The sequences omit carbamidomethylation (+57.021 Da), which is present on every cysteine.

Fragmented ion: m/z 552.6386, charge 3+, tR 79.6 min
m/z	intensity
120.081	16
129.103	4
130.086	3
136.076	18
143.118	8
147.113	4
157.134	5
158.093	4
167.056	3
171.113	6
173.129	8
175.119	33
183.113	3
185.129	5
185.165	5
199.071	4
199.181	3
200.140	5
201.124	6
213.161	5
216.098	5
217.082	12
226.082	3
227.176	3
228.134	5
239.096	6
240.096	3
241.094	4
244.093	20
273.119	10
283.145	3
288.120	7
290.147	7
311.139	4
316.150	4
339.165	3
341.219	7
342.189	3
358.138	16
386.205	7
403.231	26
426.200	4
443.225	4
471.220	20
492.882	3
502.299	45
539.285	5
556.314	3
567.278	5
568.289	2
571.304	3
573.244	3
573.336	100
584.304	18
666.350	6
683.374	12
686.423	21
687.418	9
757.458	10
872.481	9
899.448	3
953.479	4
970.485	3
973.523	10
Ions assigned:
175.119  y1 +R
290.147  y2 +D
403.231  y3 +L
502.299  y4 +V
573.336  y5 +A
686.423  y6 +I
757.458  y7 +A
872.481  y8 +D
973.523  y9 +T
244.093  b2 +NE
358.138  b3 +N
471.220  b4 +L
584.304  b5 +L
683.374  b6 +V
899.448  b8 +TD
970.485  b9 +A
158.093  y1-NH3
273.119  y2-NH3
386.205  y3-NH3
556.314  y5-NH3
226.082  b2-H2O
567.278  b5-NH3
666.350  b6-NH3
216.098  a2
443.225  a4
143.118  AV-CO internal
157.134  AI-CO internal
171.113  AV internal
173.129  VT-CO internal
183.113  VT-H2O internal
185.129  AI internal
185.165  LV-CO internal
199.071  TD-H2O internal
199.181  LL-CO internal
200.140  NL-CO internal
201.124  VT internal
213.161  LV internal
217.082  TD internal
227.176  LL internal
228.134  NL internal
288.120  TDA internal
316.150  VTD internal
341.219  NLL internal
Sequence: NENLLVTDAIAVLDR (very strong)
Chemical formula: C71H122N20O25
Theoretical neutral mass: 1654.8890 Da
Precursor mass error: +3.0 ppm
Backbone bonds with an ion: 13 of 14

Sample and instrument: Digestion enzyme: trypsin. The method of fragmentation was HCD.